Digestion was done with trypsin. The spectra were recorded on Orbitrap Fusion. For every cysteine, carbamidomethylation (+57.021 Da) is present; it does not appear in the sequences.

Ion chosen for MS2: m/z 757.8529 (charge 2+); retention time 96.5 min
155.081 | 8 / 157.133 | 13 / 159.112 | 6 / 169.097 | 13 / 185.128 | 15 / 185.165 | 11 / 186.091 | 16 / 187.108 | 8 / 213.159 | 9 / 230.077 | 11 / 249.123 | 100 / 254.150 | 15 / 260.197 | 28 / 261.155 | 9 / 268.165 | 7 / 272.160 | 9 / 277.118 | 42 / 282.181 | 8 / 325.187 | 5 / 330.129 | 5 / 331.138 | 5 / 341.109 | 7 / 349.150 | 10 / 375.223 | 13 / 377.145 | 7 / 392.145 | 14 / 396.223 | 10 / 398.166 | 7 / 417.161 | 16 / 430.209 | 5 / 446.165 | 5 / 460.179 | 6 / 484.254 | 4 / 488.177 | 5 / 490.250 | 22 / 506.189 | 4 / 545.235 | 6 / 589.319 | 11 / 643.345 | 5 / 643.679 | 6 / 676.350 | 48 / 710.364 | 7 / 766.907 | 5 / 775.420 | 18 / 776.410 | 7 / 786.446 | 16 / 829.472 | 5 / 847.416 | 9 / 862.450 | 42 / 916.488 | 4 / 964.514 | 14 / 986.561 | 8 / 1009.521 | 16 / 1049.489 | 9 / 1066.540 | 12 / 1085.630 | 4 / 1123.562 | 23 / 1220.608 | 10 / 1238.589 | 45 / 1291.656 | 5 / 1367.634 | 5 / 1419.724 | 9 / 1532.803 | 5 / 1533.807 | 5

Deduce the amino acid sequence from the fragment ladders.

The precursor at m/z 757.8529, charge 2+, has a neutral mass of 1513.691 Da.

Series: y; read from: C-terminus; start: water plus a proton (19.018):
y2 260.197: +241.179 = tentatively K + L/I, order unknown
y3 375.223: +115.026 = D
y4 490.250: +115.027 = D
y5 589.319: +99.069 = V
y6 676.350: +87.031 = S
y7 775.420: +99.070 = V
y8 862.450: +87.030 = S
y9 1009.521: +147.071 = F
y10 1066.540: +57.019 = G
y11 1123.562: +57.022 = G
y12 1238.589: +115.027 = D
y13 1367.634: +129.045 = E
MH+ minus the last y ion: 147.06 = F

Reading from the N-terminal end, the b series starts at a proton (1.007):
b2 277.118: +276.111 = tentatively E + F, order unknown
b3 392.145: +115.027 = D
b? 506.189: +114.044 = tentatively N, or G + G

Combined: FEDGGFSVSVDD[241.179 Da]. These steps give only the mass of each gap.

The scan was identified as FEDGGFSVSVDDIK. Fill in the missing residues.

IK accounts for the 241.179 gap (calc. 241.179).
Calculated mass 1513.694 Da; observed 1513.691 Da.

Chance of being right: 99%
Labelled peaks: y2 +IK (260.20), y3 +D (375.22), y4 +D (490.25), y5 +V (589.32), y6 +S (676.35), y7 +V (775.42), y8 +S (862.45), y9 +F (1009.52), y10 +G (1066.54), y11 +G (1123.56), y12 +D (1238.59), y13 +E (1367.63), b2 +FE (277.12), b3 +D (392.15), b5 +GG (506.19), b5-H2O (488.18), a2 (249.12), internal-SV-CO (159.11), internal-SV-H2O (169.10), internal-SV (187.11), internal-DGG (230.08), internal-VDD (330.13), internal-GGFS (349.15), internal-DGGF (377.15), internal-SVDD (417.16)
Probable second peptide in the scan: LASAPGLQLGAAPDRFTLTEGGK/3 at m/z 757.41, with b2 (185.13), y3 (261.16), b3 (272.16), y12 (1291.66), y14 (1419.72), y15 (1532.80)